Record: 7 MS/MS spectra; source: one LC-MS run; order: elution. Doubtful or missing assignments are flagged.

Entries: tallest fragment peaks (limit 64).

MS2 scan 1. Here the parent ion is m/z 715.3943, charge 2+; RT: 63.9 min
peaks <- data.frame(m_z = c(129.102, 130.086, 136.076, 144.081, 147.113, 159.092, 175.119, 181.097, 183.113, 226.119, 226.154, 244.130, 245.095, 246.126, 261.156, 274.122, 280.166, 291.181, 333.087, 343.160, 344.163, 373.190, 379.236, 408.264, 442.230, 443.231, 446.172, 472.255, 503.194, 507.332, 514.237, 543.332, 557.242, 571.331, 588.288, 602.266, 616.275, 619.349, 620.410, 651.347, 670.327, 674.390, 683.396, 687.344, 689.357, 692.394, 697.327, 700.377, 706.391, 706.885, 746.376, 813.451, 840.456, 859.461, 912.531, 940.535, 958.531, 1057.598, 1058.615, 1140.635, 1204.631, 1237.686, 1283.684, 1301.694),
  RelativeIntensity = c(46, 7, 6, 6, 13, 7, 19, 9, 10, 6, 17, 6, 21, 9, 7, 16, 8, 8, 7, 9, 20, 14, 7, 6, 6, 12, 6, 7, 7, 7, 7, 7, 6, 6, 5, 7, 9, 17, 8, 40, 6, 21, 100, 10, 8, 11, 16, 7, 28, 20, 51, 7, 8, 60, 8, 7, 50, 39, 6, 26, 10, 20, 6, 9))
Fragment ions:
* 175.12 = y(1) +R
* 689.36 = y(6)
* 746.38 = y(7) +G
* 859.46 = y(8) +L
* 958.53 = y(9) +V
* 1057.60 = y(10) +V
* 1204.63 = y(11) +M[+15.9949]
* 1301.69 = y(12) +P
* 651.35 = y(12) 2+
* 226.15 = b(2) +KP
* 373.19 = b(3) +M[+15.9949]
* 472.26 = b(4) +V
* 571.33 = b(5) +V
* 1140.64 = y(11)-CH4SO
* 1237.69 = y(12)-CH4SO
* 1283.68 = y(12)-H2O
* 619.35 = y(12)-CH4SO 2+
* 620.41 = b(6)-CH4SO
* 543.33 = a(5)
* 683.40 = precursor-CH4SO 2+
* 706.39 = precursor-H2O 2+
* 706.89 = precursor-NH3 2+
* 245.10 = internal PM[+15.9949]
* 344.16 = internal PM[+15.9949]V
* 443.23 = internal PM[+15.9949]VV
Candidate: KPM[+15.9949]VVLGS[+27.9949]SALQR
Certainty: tentative, 45%
Close rivals: KPM[+15.9949]VVLGSS[+27.9949]ALQR [tentative, 45%]

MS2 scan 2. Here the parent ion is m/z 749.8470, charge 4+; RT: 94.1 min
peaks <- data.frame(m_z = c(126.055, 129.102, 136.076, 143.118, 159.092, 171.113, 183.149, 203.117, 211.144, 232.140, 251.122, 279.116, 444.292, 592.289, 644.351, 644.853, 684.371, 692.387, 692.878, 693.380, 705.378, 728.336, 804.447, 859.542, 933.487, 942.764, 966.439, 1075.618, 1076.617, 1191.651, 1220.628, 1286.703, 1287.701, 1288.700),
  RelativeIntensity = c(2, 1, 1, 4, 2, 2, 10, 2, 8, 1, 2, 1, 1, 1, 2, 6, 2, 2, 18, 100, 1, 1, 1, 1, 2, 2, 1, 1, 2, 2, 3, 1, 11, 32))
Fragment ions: no ion series assigned
Candidate: no confident match

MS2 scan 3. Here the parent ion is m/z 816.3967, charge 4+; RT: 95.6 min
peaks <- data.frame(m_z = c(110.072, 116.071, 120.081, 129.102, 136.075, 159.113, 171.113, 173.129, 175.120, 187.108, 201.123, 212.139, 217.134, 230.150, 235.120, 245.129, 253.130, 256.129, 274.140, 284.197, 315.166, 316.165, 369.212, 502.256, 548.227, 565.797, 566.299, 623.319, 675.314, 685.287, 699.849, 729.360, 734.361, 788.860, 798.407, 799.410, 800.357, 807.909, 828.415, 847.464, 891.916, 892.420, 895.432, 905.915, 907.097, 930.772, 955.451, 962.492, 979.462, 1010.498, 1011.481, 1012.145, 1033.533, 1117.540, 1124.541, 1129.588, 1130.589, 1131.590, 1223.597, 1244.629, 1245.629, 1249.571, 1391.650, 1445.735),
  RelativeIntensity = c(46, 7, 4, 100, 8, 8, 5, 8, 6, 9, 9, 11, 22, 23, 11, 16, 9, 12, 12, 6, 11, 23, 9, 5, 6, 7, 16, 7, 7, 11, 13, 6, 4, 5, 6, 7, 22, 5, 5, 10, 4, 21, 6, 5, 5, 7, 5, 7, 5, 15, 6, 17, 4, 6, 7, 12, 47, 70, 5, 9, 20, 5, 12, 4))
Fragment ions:
* 116.07 = y(1) +P
* 253.13 = y(2) +H
* 800.36 = y(7)
* 1010.50 = y(9) +PL
* 1124.54 = y(10) +N
* 1223.60 = y(11) +V
* 729.36 = y(13) 2+ +PH
* 979.46 = y(26) 3+
* 230.15 = b(2) +TK
* 235.12 = y(2)-H2O
* 685.29 = y(6)-H2O
* 895.43 = y(8)-H2O
* 212.14 = b(2)-H2O
* 1011.48 = b(18)-H2O 2+
* 256.13 = internal PTG
* 316.17 = internal PFA
* 369.21 = internal LPTG
* 110.07 = imm H
* 120.08 = imm F
* 136.08 = imm Y
Candidate: TKPFAWGD[-18.0106]GNHTLFHNPHVNPLPTGYEHP
Certainty: speculative, 20%
Close rivals: TKPFAWGDGNHT[-18.0106]LFHNPHVNPLPTGYEHP [speculative, 10%]

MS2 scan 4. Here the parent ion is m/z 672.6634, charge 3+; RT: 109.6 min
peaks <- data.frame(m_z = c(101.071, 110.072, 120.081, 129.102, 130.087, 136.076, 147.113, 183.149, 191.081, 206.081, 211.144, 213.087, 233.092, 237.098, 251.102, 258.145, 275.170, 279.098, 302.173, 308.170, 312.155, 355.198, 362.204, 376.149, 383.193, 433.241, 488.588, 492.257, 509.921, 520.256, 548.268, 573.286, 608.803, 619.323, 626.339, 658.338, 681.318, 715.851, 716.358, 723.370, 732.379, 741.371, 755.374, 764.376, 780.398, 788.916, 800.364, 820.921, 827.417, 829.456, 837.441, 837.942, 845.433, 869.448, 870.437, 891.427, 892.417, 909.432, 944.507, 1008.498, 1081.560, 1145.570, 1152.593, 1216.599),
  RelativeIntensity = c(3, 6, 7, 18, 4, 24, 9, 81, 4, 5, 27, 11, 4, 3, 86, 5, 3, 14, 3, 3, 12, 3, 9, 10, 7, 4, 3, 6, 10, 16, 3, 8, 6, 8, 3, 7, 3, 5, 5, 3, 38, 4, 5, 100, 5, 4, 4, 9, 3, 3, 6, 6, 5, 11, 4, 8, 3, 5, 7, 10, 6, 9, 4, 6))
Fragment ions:
* 147.11 = y(1) +K
* 275.17 = y(2) +Q
* 362.20 = y(3) +S
* 433.24 = y(4) +A
* 548.27 = y(5) +S[+27.9949]
* 909.43 = y(8) +TM[+15.9949]L
* 1145.57 = y(10) +HV
* 573.29 = y(10) 2+
* 1216.60 = y(11) +A
* 608.80 = y(11) 2+
* 658.34 = y(12) 2+ +V
* 715.85 = y(13) 2+ +D
* 764.38 = y(14) 2+ +P
* 820.92 = y(15) 2+ +L
* 869.45 = y(16) 2+ +P
* 279.10 = b(2) +DY
* 376.15 = b(3) +P
* 129.10 = y(1)-H2O
* 130.09 = y(1)-NH3
* 258.15 = y(2)-NH3
* 845.43 = y(8)-CH4SO
* 891.43 = y(8)-H2O
* 892.42 = y(8)-NH3
* 944.51 = y(9)-CH4SO
* 1081.56 = y(10)-CH4SO
* 626.34 = y(12)-CH4SO 2+
* 732.38 = y(14)-CH4SO 2+
* 755.37 = y(14)-H2O 2+
* 788.92 = y(15)-CH4SO 2+
* 837.44 = y(16)-CH4SO 2+
* 251.10 = a(2)
* 1008.50 = precursor 2+
* 183.15 = internal PL-CO
* 211.14 = internal PL
* 213.09 = internal PD
* 308.17 = internal VAH
* 312.16 = internal PDV
* 383.19 = internal PDVA
* 520.26 = internal PDVAH
* 619.32 = internal PDVAHV
* 101.07 = imm Q
* 110.07 = imm H
* 136.08 = imm Y
* 716.36 = y(13) 2+ iso1
* 837.94 = y(16)-CH4SO 2+ iso1
Candidate: DYPLPDVAHVTM[+15.9949]LS[+27.9949]ASQK
Certainty: fair, 65%
Close rivals: DYPLPDVAHVT[+27.9949]M[+15.9949]LSASQK [speculative, 20%]

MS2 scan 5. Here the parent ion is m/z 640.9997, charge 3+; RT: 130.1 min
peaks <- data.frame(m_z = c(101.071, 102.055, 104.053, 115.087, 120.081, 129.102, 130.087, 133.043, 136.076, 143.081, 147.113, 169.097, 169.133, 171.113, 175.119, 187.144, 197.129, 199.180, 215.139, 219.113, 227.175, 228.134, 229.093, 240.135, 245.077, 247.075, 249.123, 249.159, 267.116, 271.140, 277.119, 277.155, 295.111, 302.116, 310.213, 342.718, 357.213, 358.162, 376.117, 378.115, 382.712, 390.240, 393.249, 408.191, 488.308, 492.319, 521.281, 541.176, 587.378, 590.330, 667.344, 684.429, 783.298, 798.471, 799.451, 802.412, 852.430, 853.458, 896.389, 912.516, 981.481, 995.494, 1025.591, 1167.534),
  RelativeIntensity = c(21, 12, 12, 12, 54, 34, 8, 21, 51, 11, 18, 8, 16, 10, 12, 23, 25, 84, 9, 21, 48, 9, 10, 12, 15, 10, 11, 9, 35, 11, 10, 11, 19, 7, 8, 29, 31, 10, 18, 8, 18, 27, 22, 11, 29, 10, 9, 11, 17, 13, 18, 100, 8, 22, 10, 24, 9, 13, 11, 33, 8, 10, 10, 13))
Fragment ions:
* 147.11 = y(1) +K
* 488.31 = y(4) +LT[+27.9949]V
* 587.38 = y(5) +V
* 684.43 = y(6) +P
* 342.72 = y(6) 2+
* 798.47 = y(7) +N
* 912.52 = y(8) +N
* 1025.59 = y(9) +I
* 227.18 = b(2) +IL
* 390.24 = b(3) +Y
* 521.28 = b(4) +M
* 896.39 = b(7) +MDE
* 129.10 = y(1)-H2O
* 130.09 = y(1)-NH3
* 357.21 = y(3)-H2O
* 199.18 = a(2)
* 169.13 = internal PV-CO
* 197.13 = internal PV
* 228.13 = internal IN
* 229.09 = internal NN
* 245.08 = internal DE
* 247.08 = internal MD
* 249.16 = internal LY-CO
* 267.12 = internal YM-CO
* 277.16 = internal LY
* 295.11 = internal YM
* 310.21 = internal PVL
* 358.16 = internal DEI
* 376.12 = internal MDE
* 378.12 = internal MMD
* 541.18 = internal YMMD
* 102.06 = imm E
* 104.05 = imm M
* 136.08 = imm Y
Candidate: ILYMMDEINNPVLT[+27.9949]VK
Certainty: good, 85%

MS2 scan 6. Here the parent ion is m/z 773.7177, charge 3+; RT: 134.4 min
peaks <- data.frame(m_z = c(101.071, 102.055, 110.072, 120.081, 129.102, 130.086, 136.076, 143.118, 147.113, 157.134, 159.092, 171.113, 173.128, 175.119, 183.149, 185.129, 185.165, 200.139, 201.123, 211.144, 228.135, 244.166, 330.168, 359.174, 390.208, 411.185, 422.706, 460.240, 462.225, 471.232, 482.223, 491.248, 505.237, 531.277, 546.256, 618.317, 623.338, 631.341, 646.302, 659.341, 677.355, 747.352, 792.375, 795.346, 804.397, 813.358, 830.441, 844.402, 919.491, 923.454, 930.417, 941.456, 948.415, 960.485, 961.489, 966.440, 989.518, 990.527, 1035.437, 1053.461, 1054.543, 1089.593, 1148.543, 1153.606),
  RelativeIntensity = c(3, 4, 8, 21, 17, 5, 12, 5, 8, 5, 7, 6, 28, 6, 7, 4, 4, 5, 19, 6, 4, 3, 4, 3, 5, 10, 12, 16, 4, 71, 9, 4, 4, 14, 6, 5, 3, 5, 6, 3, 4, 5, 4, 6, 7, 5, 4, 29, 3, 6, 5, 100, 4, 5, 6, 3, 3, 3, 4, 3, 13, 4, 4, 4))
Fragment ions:
* 147.11 = y(1) +K
* 460.24 = y(4) +PSE
* 531.28 = y(5) +A
* 646.30 = y(6) +D
* 747.35 = y(7) +T
* 844.40 = y(8) +P
* 422.71 = y(8) 2+
* 941.46 = y(9) +P
* 471.23 = y(9) 2+
* 1054.54 = y(10) +L
* 1153.61 = y(11) +V
* 201.12 = b(2) +SL
* 330.17 = b(3) +E
* 677.36 = b(6) +SFL
* 792.38 = b(7) +D
* 1053.46 = b(9) +C[+71.0371]S
* 129.10 = y(1)-H2O
* 130.09 = y(1)-NH3
* 923.45 = y(9)-H2O
* 462.23 = y(9)-H2O 2+
* 546.26 = b(5)-H2O
* 659.34 = b(6)-H2O
* 948.42 = b(8)-H2O
* 1035.44 = b(9)-H2O
* 1148.54 = b(10)-H2O
* 173.13 = a(2)
* 183.15 = internal LP-CO
* 211.14 = internal LP
* 411.19 = internal PPTD
* 482.22 = internal PPTDA
* 102.06 = imm E
* 120.08 = imm F
Candidate: SLESFLDC[+71.0371]SLVLPPTDAPSEK
Certainty: fair, 75%

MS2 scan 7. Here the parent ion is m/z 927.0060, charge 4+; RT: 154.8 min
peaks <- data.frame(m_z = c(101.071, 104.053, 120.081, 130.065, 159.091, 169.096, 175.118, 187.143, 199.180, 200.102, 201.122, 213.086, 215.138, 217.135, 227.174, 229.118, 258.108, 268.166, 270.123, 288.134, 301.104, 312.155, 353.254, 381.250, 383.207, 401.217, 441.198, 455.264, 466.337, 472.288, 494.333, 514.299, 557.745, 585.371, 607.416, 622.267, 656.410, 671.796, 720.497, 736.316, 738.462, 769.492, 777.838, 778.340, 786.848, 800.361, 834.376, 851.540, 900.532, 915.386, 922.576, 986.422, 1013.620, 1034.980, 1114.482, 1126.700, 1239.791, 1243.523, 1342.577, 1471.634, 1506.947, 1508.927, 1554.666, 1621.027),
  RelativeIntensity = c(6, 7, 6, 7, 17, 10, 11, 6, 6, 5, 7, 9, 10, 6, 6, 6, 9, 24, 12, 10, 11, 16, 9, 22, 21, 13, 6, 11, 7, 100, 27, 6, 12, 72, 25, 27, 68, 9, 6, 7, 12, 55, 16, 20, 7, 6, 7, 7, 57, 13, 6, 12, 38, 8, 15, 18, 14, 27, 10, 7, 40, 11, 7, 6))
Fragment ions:
* 175.12 = y(1) +R
* 472.29 = y(4) +PSL
* 585.37 = y(5) +L
* 656.41 = y(6) +A
* 769.49 = y(7) +I
* 900.53 = y(8) +M
* 1013.62 = y(9) +I
* 1126.70 = y(10) +L
* 1239.79 = y(11) +I
* 1506.95 = y(14) +PAV
* 215.14 = b(2) +LT
* 800.36 = b(7)
* 915.39 = b(8) +D
* 986.42 = b(9) +A
* 1114.48 = b(10) +Q
* 557.75 = b(10) 2+
* 1243.52 = b(11) +E
* 622.27 = b(11) 2+
* 671.80 = b(12) 2+ +V
* 1471.63 = b(13) +E
* 736.32 = b(13) 2+
* 786.85 = b(14) 2+ +T
* 455.26 = y(4)-NH3
* 1554.67 = b(14)-H2O
* 777.84 = b(14)-H2O 2+
* 834.38 = b(15)-H2O 2+
* 1034.98 = b(18)-NH3 2+
* 187.14 = a(2)
* 169.10 = internal PA
* 199.18 = internal IL-CO
* 200.10 = internal AQ
* 201.12 = internal SL
* 227.17 = internal IL
* 229.12 = internal EV
* 258.11 = internal QE
* 268.17 = internal PAV
* 270.12 = internal WT-H2O
* 288.13 = internal WT
* 381.25 = internal LPAV
* 383.21 = internal TIW-H2O
* 401.22 = internal TIW
* 494.33 = internal PAVIL
* 514.30 = internal IWTI
* 607.42 = internal PAVILI
* 101.07 = imm Q
* 104.05 = imm M
* 159.09 = imm W
* 778.34 = b(14)-H2O 2+ iso1
Candidate: LTHTS[+27.9949]TMDAQEVETIWTILPAVILIMIALPSLR
Certainty: speculative, 35%
Close rivals: LTHT[+27.9949]STMDAQEVETIWTILPAVILIMIALPSLR [speculative, 20%]; LTHTST[+27.9949]MDAQEVETIWTILPAVILIMIALPSLR [speculative, 20%]; LT[+27.9949]HTSTMDAQEVETIWTILPAVILIMIALPSLR [speculative, 5%]

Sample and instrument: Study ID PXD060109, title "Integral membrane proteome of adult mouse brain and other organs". The sample was taken from Mus musculus. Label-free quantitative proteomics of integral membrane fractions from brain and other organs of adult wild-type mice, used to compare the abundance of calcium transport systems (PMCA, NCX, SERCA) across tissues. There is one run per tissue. Sample details: genotype: wild type; material: heart; extract: integral membrane fraction (carbonate-extracted); time: adult. Protease for the digest: trypsin.